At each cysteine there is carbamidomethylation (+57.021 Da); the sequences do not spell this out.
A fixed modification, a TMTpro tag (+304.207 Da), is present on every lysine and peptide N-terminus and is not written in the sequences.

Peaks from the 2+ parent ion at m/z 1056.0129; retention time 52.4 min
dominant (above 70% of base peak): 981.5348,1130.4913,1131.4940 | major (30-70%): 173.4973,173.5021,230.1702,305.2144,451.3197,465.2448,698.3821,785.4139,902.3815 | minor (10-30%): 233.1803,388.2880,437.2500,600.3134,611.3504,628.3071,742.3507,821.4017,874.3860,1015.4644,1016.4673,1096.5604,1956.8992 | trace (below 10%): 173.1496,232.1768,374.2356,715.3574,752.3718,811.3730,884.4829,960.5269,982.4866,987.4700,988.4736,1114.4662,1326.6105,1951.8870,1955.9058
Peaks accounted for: 305.2144 (whole tag) | 437.2500 (a1+) | 451.3197 (y1+) | 465.2448 (b1+) | 600.3134 (a2+) | 611.3504 (y2+) | 628.3071 (b2+) | 698.3821 (y3+) | 742.3507 (b3+) | 785.4139 (y4+) | 874.3860 (a4+) | 884.4829 (y5+) | 902.3815 (b4+) | 981.5348 (y6+) | 987.4700 (a5+) | 988.4736 (a5+ iso1) | 1015.4644 (b5+) | 1016.4673 (b5+ iso1) | 1096.5604 (y7+) | 1130.4913 (b6+) | 1131.4940 (b6+ iso1) | 1326.6105 (b8+)
Matches: {"CYNCLDPVSSCK": 0.99}
Modifications: only the fixed ones | Chemical formula: C76[13C]14H145N19[15N]4O28S3 | Precursor mass error: -1.4 ppm

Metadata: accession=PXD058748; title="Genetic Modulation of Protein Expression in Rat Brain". Sample organism: Rattus norvegicus. Experimental condition: material: whole brain. Proteolysis: trypsin. Measured on Orbitrap Fusion (HCD).